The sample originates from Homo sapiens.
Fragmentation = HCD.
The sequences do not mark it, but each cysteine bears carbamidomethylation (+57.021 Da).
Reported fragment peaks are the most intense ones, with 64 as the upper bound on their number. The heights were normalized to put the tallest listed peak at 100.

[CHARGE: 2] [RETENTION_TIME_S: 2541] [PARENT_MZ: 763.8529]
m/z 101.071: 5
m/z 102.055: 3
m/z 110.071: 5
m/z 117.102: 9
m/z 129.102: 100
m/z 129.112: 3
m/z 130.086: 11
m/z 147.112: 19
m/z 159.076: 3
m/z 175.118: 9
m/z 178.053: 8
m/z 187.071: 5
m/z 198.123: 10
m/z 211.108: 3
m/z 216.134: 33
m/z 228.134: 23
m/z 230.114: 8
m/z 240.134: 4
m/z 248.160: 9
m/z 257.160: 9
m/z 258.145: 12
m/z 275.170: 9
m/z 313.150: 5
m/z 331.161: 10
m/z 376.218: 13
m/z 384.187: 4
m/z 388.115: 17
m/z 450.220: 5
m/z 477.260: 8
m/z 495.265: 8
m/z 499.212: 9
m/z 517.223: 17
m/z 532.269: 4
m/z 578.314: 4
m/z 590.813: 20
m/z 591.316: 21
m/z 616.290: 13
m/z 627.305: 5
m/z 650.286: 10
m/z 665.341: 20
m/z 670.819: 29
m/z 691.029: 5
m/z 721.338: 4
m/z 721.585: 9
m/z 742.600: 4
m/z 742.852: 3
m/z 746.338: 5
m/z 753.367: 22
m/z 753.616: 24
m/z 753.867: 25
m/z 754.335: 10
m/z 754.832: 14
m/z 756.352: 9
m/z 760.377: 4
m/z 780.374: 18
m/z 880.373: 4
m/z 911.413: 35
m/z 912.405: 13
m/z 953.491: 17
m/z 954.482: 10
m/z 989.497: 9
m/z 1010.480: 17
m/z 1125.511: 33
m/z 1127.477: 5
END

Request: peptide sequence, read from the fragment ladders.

Precursor m/z 763.8529, charge 2+, neutral mass 1525.691 Da.

The y ions, taken from the C-terminus, build up from water plus a proton (19.018):
y1 147.112: +128.094 = K
y2 275.170: +128.058 = Q
y3 376.218: +101.048 = T
y4 477.260: +101.042 = T
y5 578.314: +101.054 = T
y6 665.341: +87.027 = S
y7 780.374: +115.033 = D
y8 911.413: +131.039 = M
y9 1010.480: +99.067 = V
y10 1125.511: +115.031 = D
From the last y ion to the intact peptide (MH+): 401.19 = a gap, not read here

Here is the b series, read from the N-terminus and starting from a proton (1.007):
b ion 187.071: +186.064 = a gap, perhaps W, or A + D, or E + G
b ion 517.223: +330.152 = a gap, not read here
b ion 616.290: +99.067 = V

b 187.071 plus y 1125.511 differs from the neutral mass plus two protons by 215.12 = a gap, perhaps K + S

Sequence with mass gaps: [gap 186.064][gap 215.12]DVMDSTTTQK.

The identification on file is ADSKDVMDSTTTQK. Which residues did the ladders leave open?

- AD: calculated 186.064, observed 186.064
- SK: calculated 215.127, observed 215.12
Its calculated mass is 1525.693 Da, and the precursor gives 1525.691.

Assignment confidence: secure, 99%
Peaks accounted for:
- y1, 147.112
- y2, 275.170
- y3, 376.218
- y4, 477.260
- y5, 578.314
- y6, 665.341
- y7, 780.374
- y8, 911.413
- y9, 1010.480
- y10, 1125.511
- y11^2, 627.305
- y12^2, 670.819
- b2, 187.071
- b5, 517.223
- b6, 616.290
- y1-18, 129.102
- y1-17, 130.086
- y2-18, 257.160
- y2-17, 258.145
- b4-18, 384.187
- b5-18, 499.212
- a2, 159.076
- internal DSK-18, 313.150
- internal DSK, 331.161
- Q immonium, 101.071